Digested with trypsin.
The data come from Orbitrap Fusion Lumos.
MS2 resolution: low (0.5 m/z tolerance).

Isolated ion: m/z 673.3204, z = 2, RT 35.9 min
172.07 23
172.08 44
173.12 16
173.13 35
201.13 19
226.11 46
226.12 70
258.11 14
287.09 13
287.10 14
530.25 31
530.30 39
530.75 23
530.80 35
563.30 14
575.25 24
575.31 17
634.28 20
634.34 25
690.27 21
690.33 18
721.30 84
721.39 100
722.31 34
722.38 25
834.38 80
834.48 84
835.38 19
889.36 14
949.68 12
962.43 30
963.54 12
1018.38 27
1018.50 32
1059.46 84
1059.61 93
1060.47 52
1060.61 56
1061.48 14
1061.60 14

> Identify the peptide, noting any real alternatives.
NGDPQLSAAESTR
Conf.: 99%

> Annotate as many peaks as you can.
172.08 b_2, 258.11 y_2-H2O, 287.10 b_3, 530.30 y_10^2+, 563.30 y_5, 634.34 y_6, 721.39 y_7, 722.31 y_7 M+1, 834.48 y_8, 835.38 y_8 M+1, 962.43 y_9, 963.54 y_9 M+1, 1059.61 y_10, 1060.47 y_10 M+1

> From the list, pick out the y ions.
y5, y6, y7, y8, y9 and y10.

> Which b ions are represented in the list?
b2 and b3.

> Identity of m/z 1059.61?
The annotation at m/z 1059.61 is y_10, which stands for the last 10 residues (PQLSAAESTR), charge 1+.